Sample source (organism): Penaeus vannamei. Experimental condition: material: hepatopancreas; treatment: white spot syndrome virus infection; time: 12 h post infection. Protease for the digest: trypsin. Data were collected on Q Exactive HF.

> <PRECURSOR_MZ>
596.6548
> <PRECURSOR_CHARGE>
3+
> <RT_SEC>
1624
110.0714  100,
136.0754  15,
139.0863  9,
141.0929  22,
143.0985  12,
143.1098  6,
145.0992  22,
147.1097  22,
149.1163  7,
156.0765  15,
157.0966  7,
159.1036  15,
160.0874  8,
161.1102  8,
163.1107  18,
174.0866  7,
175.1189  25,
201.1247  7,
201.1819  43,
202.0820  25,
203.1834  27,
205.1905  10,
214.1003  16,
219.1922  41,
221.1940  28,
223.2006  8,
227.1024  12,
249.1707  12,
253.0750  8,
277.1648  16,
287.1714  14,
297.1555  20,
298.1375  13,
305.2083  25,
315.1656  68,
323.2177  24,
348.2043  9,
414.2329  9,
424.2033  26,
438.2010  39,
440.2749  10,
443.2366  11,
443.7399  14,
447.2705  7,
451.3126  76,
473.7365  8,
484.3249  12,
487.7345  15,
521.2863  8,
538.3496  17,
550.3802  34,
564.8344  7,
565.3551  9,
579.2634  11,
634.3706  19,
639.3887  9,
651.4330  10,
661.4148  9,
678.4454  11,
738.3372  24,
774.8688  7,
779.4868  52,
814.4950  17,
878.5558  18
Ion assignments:
y1 +K[+304.2054] 451.3126
y2 +S 538.3496
y3 +L 651.4330
y4 +Y 814.4950
b2 +[+304.2054]-TD 521.2863
b4 +GC[+57.0215] 738.3372
b5++ +H 438.2010
b6++ +V 487.7345
imm H 110.0714
imm Y 136.0754
Call: [+304.2054]-TDGC[+57.0215]HVYLSK[+304.2054] (0.99)
Calculated mass: 1786.9497 Da
Cleavages seen: 7 of 9
From protein: Adenylyl cyclase-associated protein (C7M84_004819, A0A3R7PMB6)
Species: Penaeus vannamei
Neutral mass: 1786.943 Da
Order taken from the database: T1-D2, G3-C4